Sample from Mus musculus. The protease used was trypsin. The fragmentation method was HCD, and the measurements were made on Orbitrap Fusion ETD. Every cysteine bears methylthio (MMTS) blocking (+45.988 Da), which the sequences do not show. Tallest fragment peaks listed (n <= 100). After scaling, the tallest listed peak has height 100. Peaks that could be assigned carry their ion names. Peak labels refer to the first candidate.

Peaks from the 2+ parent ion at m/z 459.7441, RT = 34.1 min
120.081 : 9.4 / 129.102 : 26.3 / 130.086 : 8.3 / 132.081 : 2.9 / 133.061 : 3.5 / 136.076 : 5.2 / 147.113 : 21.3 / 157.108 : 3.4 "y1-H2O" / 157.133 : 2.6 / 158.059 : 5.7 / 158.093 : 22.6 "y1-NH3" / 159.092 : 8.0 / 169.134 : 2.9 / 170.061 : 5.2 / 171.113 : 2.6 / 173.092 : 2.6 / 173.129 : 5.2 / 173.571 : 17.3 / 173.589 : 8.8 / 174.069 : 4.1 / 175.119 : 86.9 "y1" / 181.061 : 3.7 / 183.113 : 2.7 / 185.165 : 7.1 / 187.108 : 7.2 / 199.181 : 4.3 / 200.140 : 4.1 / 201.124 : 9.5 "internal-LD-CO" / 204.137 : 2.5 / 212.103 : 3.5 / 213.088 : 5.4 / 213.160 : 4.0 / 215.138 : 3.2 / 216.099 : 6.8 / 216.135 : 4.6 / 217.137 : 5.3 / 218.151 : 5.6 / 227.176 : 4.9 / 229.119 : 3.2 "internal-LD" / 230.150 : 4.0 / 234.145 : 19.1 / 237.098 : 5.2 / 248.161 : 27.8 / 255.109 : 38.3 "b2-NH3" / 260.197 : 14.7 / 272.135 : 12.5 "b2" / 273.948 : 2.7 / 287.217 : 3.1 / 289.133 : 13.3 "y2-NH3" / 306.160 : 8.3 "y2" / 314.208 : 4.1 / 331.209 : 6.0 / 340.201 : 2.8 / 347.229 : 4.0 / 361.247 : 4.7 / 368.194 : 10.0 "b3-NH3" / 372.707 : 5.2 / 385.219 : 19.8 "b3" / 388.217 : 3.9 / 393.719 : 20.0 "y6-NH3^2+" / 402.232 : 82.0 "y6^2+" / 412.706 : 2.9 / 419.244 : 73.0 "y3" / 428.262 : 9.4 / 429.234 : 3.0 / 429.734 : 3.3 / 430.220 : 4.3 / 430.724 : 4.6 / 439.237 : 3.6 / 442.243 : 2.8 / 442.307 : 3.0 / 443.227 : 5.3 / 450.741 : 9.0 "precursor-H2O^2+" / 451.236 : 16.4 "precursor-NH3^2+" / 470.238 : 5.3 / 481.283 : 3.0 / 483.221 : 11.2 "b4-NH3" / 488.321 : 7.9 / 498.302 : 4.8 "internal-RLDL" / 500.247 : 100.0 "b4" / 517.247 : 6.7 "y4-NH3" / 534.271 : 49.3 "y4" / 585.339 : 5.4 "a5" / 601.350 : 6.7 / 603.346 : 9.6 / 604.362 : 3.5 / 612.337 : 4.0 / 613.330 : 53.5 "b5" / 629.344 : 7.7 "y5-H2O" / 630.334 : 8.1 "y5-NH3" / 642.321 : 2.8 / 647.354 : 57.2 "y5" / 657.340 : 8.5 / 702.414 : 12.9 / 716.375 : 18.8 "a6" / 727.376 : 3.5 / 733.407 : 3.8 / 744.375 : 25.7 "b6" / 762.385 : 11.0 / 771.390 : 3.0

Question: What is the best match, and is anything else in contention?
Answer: {"DRLDLMR": "90%"}

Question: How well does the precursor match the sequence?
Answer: Theoretical m/z = 459.7449, thus error = -1.8 ppm.